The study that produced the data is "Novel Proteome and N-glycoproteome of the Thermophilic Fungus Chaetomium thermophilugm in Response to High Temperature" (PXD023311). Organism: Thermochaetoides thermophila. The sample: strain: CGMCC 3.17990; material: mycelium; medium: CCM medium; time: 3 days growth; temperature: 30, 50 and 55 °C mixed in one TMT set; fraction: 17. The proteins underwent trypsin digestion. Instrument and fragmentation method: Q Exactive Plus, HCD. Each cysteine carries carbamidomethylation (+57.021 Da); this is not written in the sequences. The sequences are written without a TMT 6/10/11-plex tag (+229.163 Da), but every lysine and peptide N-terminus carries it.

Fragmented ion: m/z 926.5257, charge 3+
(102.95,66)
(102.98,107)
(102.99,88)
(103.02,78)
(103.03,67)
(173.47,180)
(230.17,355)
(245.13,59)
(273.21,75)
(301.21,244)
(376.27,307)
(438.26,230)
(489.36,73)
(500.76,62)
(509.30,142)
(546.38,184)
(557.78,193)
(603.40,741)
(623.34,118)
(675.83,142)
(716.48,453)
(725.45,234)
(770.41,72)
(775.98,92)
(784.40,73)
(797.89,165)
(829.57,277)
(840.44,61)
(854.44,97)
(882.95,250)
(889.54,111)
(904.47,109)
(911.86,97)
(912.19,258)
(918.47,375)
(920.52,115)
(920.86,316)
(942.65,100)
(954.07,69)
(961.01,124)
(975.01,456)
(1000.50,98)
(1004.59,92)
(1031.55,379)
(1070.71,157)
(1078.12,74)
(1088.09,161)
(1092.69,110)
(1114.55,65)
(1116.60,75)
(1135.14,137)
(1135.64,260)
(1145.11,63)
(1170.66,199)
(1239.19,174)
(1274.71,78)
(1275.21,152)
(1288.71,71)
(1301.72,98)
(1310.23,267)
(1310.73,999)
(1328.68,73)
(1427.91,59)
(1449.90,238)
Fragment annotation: -
Hits: unassigned
Neutral mass: 2776.555 Da